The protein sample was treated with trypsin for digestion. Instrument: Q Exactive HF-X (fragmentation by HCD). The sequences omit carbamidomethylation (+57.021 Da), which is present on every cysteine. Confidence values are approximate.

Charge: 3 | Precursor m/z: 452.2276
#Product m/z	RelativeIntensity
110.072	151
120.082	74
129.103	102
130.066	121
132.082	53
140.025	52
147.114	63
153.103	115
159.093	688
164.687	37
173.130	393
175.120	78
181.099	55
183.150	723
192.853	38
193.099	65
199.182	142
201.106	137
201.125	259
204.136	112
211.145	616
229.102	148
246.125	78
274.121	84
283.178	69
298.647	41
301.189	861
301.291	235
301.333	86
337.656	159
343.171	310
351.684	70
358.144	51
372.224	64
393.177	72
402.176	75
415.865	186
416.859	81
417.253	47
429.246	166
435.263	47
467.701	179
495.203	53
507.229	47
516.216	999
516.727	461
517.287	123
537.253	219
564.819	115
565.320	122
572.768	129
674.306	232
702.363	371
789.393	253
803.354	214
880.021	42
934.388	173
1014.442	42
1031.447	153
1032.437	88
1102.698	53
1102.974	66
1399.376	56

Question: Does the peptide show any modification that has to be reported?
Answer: None to report.

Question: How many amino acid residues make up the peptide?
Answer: Length: 11 residues.

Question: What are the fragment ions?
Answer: 175.12 (y1 +R), 537.25 (y4 +CTT), 674.31 (y5 +H), 337.66 (y5²⁺), 803.35 (y6 +E), 402.18 (y6²⁺), 934.39 (y7 +M), 467.70 (y7²⁺), 1031.45 (y8 +P), 516.22 (y8²⁺), 572.77 (y9²⁺ +I), 211.15 (b2 +PL), 393.18 (y6-H2O²⁺), 183.15 (a2), 358.14 (internal PME), 495.20 (internal PMEH), 110.07 (H immonium)

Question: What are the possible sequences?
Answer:
1. PLIPMEHCTTR (0.99)

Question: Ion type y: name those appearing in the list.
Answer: y1, y4, y5, y6, y7, y8 and y9.